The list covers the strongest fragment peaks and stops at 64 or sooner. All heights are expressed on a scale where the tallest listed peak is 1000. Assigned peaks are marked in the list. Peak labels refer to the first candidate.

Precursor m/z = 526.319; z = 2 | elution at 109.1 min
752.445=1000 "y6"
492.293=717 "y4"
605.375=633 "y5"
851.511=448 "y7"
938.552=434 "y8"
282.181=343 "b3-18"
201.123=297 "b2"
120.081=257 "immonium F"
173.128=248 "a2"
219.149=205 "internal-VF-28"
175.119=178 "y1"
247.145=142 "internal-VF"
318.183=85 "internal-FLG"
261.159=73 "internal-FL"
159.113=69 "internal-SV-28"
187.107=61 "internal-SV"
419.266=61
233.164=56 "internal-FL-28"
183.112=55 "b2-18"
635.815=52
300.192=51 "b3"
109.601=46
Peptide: LSVFLGFIR - very high
PTMs: none; Theoretical neutral mass: 1050.6226 Da; Bonds covered: 6 of 8; Protein: Vitellogenin (RvY_01073-1, A0A1D1UL42); Residues: 1026-1034; Stretches of unproven order: G6-I8

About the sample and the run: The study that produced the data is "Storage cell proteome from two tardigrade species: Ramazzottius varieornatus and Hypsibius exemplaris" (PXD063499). Species listed for the study: Ramazzottius varieornatus and Hypsibius exemplaris. Sample details: material: storage cells; treatment: starved 48 h. Proteins were proteolysed with trypsin. The mass spectrometer used was Orbitrap Exploris 480, with HCD as the fragmentation method.